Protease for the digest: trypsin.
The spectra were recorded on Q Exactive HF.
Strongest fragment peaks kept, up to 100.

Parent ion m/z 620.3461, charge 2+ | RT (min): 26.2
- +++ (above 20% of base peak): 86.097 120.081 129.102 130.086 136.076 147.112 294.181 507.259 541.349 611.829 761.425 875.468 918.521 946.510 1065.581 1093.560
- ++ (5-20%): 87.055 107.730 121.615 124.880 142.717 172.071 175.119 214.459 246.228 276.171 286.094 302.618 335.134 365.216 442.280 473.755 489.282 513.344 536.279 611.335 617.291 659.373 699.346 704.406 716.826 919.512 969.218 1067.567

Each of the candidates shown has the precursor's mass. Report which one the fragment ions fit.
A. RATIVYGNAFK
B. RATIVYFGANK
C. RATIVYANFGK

The peptide is RATIVYGNAFK (A).

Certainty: 99%
Peak identities: {"y_1": 147.11, "y_2": 294.18, "y_3": 365.22, "y_5": 536.28, "y_6": 699.35, "b_4": 442.28, "b_5": 541.35, "b_6": 704.41, "b_7": 761.43, "b_8": 875.47, "b_9": 946.51, "b_9 2+": 473.76, "b_10": 1093.56, "y_1-H2O": 129.10, "y_1-NH3": 130.09, "y_2-H2O": 276.17, "y_10-H2O": 1065.58, "precursor-H2O 2+": 611.34, "precursor-NH3 2+": 611.83, "int GN": 172.07, "int YGN": 335.13, "L/I immonium": 86.10, "N immonium": 87.06, "F immonium": 120.08, "Y immonium": 136.08}